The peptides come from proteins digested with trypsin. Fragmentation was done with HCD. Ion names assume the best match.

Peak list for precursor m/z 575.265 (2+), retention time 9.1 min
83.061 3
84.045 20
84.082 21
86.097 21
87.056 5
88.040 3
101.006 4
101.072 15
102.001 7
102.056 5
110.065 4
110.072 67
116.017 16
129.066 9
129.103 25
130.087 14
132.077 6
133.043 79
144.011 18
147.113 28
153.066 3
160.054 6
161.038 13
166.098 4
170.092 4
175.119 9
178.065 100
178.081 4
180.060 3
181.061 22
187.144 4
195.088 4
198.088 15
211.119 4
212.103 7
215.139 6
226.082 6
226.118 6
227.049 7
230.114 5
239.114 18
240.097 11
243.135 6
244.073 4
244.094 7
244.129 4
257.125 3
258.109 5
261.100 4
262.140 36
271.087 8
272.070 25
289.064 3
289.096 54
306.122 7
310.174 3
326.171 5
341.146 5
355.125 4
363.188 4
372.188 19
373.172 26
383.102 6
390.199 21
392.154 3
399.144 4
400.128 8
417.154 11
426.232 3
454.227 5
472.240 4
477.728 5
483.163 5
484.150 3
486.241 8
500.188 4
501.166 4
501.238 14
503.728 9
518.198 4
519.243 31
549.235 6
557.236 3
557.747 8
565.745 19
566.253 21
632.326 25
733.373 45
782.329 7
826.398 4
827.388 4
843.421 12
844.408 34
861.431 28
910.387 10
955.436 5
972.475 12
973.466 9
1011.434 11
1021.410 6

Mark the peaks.
84.045 [E-18 immonium]; 84.082 [K-17 immonium]; 86.097 [L/I immonium]; 88.040 [D immonium]; 101.072 [Q immonium]; 102.056 [E immonium]; 129.103 [y1-18]; 130.087 [y1-17]; 133.043 [a1]; 147.113 [y1]; 187.144 [internal TL-28]; 212.103 [internal QT-18]; 215.139 [internal TL]; 230.114 [internal QT]; 240.097 [internal EQ-18]; 243.135 [internal LE]; 244.094 [internal QD]; 244.129 [y2-18]; 257.125 [internal QQ]; 258.109 [internal EQ]; 261.100 [a2]; 262.140 [y2]; 271.087 [b2-18]; 272.070 [b2-17]; 289.096 [b2]; 372.188 [y3-18]; 373.172 [y3-17]; 390.199 [y3]; 399.144 [b3-18]; 400.128 [b3-17]; 417.154 [b3]; 472.240 [internal QTLE]; 486.241 [y8-18^2+]; 500.188 [b4-18]; 518.198 [b4]; 519.243 [y4]; 566.253 [precursor-18^2+]; 632.326 [y5]; 733.373 [y6]; 843.421 [y7-18]; 844.408 [y7-17]; 861.431 [y7]

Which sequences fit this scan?
C(cam)QQTLEQDK (very strong)